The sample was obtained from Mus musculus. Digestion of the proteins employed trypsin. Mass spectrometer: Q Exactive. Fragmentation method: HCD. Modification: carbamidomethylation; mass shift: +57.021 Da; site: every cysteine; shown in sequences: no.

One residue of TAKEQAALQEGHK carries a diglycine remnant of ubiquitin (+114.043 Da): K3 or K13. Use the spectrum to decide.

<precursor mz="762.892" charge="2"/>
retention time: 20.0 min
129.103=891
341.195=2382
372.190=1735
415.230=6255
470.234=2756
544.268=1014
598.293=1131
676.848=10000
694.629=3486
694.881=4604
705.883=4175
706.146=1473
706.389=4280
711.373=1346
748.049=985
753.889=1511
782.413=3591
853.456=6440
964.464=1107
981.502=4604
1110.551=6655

There is a fit between b3 at 415.230, y8 at 853.456 and y9 at 981.502 and K3, and none between b3 at 415.230, y8 at 853.456 and y9 at 981.502 and K13. With the modification at K3, the peptide reads TAK(gg)EQAALQEGHK.

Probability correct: 99%
Assigned peaks: y3 341.20 | y4 470.23 | y5 598.29 | y6 711.37 | y7 782.41 | y8 853.46 | y9 981.50 | y10 1110.55 | y11^2 676.85 | b3 415.23 | b4 544.27 | b6^2 372.19 | y1-18 129.10 | parent-18^2 753.89